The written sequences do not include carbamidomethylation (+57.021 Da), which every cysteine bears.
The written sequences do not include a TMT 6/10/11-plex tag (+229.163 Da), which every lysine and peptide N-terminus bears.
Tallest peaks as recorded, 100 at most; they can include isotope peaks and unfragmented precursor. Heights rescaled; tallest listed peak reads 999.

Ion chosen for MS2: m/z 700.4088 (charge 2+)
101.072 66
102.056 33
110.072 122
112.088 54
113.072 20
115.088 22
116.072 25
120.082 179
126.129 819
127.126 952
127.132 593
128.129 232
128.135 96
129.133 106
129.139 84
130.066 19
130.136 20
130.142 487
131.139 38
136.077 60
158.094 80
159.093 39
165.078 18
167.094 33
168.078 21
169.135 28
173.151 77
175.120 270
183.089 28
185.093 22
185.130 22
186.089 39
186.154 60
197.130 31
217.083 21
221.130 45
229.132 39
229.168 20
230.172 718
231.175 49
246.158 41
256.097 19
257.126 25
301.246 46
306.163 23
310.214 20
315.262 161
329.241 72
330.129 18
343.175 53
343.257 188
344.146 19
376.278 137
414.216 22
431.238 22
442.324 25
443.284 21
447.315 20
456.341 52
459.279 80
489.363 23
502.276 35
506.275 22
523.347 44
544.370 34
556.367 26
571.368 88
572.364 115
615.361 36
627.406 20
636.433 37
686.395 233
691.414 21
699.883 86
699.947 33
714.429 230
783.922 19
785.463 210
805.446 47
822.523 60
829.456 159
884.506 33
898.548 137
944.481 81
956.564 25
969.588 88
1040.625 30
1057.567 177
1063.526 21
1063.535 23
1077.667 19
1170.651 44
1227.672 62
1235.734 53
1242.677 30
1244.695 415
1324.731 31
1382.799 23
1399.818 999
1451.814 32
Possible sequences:
1. IIDDVLAANAR, probability 99%
Monoisotopic mass: 1398.8034 Da | Backbone bonds with an ion: 10 of 10 | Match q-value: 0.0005 | Source protein: Aspartyl/glutamyl-tRNA(Asn/Gln) amidotransferase subunit B (gatB, Q0KFG1) | Location: 433-443 | Precursor neutral mass: 1398.803 Da
Peaks accounted for:
112.088: immonium R-NH3
126.129: tag reporter
127.126: tag reporter
127.132: tag reporter
128.129: tag reporter
128.135: tag reporter
129.133: tag reporter
129.139: tag reporter
130.136: tag reporter
130.142: tag reporter
131.139: tag reporter
158.094: y1-NH3
175.120: y1
229.132: y2-NH3
230.172: tag ion
231.175: tag ion+i
246.158: y2
257.126: internal AAN
315.262: a1
330.129: internal DDV
343.175: y3-NH3
343.257: b1
344.146: internal IDD
414.216: y4-NH3
431.238: y4
456.341: b2
502.276: y5
571.368: b3
615.361: y6
686.395: b4
691.414: p-H2O(2+)
714.429: y7
785.463: b5
829.456: y8
898.548: b6
944.481: y9
969.588: b7
1040.625: b8
1057.567: y10
1399.818: p

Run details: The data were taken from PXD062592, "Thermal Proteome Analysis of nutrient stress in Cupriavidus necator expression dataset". The sample originates from Cupriavidus necator H16. The sample: strain: H16; material: cells. The digest was prepared with trypsin. The measurements were made on Q Exactive. The peak lists were processed by MaxQuant, which moves fragments of known charge to their 1+ m/z.